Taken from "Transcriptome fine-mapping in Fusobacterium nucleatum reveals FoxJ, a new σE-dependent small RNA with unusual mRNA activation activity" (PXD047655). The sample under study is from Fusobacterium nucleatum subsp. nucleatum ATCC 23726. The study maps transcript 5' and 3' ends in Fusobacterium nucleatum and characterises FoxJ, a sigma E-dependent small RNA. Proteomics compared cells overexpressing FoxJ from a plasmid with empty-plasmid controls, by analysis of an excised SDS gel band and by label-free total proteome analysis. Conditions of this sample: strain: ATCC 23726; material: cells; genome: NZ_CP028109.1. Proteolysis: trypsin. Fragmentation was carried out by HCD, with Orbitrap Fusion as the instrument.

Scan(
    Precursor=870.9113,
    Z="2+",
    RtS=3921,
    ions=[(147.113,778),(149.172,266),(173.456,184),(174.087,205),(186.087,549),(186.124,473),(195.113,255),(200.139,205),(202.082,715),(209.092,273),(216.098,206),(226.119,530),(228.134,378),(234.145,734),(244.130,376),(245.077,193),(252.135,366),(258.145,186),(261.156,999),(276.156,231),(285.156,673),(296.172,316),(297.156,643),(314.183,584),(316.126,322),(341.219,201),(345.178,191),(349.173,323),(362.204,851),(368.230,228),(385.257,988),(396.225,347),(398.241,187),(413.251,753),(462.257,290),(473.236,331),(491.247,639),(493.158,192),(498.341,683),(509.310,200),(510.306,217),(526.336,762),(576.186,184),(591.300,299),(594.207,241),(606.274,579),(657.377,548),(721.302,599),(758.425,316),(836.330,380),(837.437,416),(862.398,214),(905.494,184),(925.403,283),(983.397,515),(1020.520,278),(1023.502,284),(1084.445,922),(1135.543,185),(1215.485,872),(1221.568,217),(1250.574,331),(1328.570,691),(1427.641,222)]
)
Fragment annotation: 147.113 = y1 +K, 261.156 = y2 +N, 362.204 = y3 +T, 491.247 = y4 +E, 606.274 = y5 +D, 721.302 = y6 +D, 836.330 = y7 +D, 983.397 = y8 +F, 1084.445 = y9 +T, 1215.485 = y10 +M, 1328.570 = y11 +L, 1427.641 = y12 +V, 186.124 = b2 +KG, 314.183 = b3 +Q, 413.251 = b4 +V, 526.336 = b5 +L, 657.377 = b6 +M, 758.425 = b7 +T, 905.494 = b8 +F, 1020.520 = b9 +D, 1135.543 = b10 +D, 1250.574 = b11 +D, 244.130 = y2-NH3, 345.178 = y3-NH3, 473.236 = y4-H2O, 296.172 = b3-H2O, 297.156 = b3-NH3, 396.225 = b4-NH3, 509.310 = b5-NH3, 385.257 = a4, 498.341 = a5, 862.398 = prec-NH3 2+, 186.087 = int. GQ, 200.139 = int. QV-CO, 216.098 = int. TN, 228.134 = int. QV, 245.077 = int. DE, 285.156 = int. GQV, 341.219 = int. QVL, 398.241 = int. GQVL, 493.158 = int. FDDD
What it could be: {"KGQVLMTFDDDETNK": "99%"}
Modified residues: none
Elemental formula: C73H117N19O28S
Monoisotopic mass: 1739.8036 Da
Precursor error: +2.5 ppm
Matched intensity: 73%
Neutral mass: 1739.808 Da